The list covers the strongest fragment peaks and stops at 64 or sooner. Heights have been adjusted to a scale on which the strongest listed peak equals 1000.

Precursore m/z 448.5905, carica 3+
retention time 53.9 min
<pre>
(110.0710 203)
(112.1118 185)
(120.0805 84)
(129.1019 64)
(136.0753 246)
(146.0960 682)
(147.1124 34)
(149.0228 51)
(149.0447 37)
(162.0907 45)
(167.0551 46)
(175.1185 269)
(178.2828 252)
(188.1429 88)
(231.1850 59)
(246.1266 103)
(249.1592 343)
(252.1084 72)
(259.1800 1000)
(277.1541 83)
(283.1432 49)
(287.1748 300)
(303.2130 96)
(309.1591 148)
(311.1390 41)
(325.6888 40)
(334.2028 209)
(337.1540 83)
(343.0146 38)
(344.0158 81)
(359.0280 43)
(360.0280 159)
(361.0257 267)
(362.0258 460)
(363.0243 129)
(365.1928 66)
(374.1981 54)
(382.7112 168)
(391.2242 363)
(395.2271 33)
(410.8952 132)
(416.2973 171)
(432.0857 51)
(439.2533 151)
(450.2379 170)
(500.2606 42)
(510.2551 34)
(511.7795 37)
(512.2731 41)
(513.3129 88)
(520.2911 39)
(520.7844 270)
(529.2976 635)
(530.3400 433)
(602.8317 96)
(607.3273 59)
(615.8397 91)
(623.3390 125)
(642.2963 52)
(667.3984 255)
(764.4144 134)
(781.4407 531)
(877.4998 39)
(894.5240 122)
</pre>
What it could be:
1. (+26.02)-IFYINHNIKR, probability 85%
PTMs: an acetaldehyde adduct on the N-terminus | Theoretical neutral mass: 1342.7510 Da | Error: -1.0 ppm | Protein: E3 ubiquitin-protein ligase NEDD4 (NEDD4, P46934) | Organism: Homo sapiens | Residues the ladder does not order: none
Fragment annotation:
<pre>
(110.0710 203) [imm. H]
(112.1118 185) [a1]
(120.0805 84) [imm. F]
(129.1019 64) [?]
(136.0753 246) [imm. Y]
(146.0960 682) [?]
(147.1124 34) [?]
(149.0228 51) [?]
(149.0447 37) [?]
(162.0907 45) [?]
(167.0551 46) [?]
(175.1185 269) [y1]
(178.2828 252) [?]
(188.1429 88) [?]
(231.1850 59) [?]
(246.1266 103) [?]
(249.1592 343) [internal YI-CO]
(252.1084 72) [internal NH]
(259.1800 1000) [a2]
(277.1541 83) [internal YI]
(283.1432 49) [internal FY-CO]
(287.1748 300) [b2]
(303.2130 96) [y2]
(309.1591 148) [?]
(311.1390 41) [internal FY]
(325.6888 40) [y5-NH3++]
(334.2028 209) [y5++]
(337.1540 83) [?]
(343.0146 38) [?]
(344.0158 81) [?]
(359.0280 43) [?]
(360.0280 159) [?]
(361.0257 267) [?]
(362.0258 460) [?]
(363.0243 129) [?]
(365.1928 66) [internal INH]
(374.1981 54) [?]
(382.7112 168) [y6-NH3++]
(391.2242 363) [y6++]
(395.2271 33) [?]
(410.8952 132) [?]
(416.2973 171) [y3]
(432.0857 51) [?]
(439.2533 151) [y7-NH3++]
(450.2379 170) [b3]
(500.2606 42) [?]
(510.2551 34) [?]
(511.7795 37) [?]
(512.2731 41) [b8-H2O++]
(513.3129 88) [y4-NH3]
(520.2911 39) [?]
(520.7844 270) [y8-NH3++]
(529.2976 635) [y8++]
(530.3400 433) [y4]
(602.8317 96) [y9++]
(607.3273 59) [?]
(615.8397 91) [?]
(623.3390 125) [?]
(642.2963 52) [?]
(667.3984 255) [y5]
(764.4144 134) [y6-NH3]
(781.4407 531) [y6]
(877.4998 39) [y7-NH3]
(894.5240 122) [y7]
</pre>

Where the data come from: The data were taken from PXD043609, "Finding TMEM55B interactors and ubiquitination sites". The sample comes from Homo sapiens. Sample details: strain: U2OS; material: cells; genotype: overexpression of TMEM55B-GFP; extract: GFP immunoprecipitation, gel bands. The digest was prepared with trypsin. Spectra were acquired by HCD fragmentation; the instrument was Orbitrap Fusion Lumos.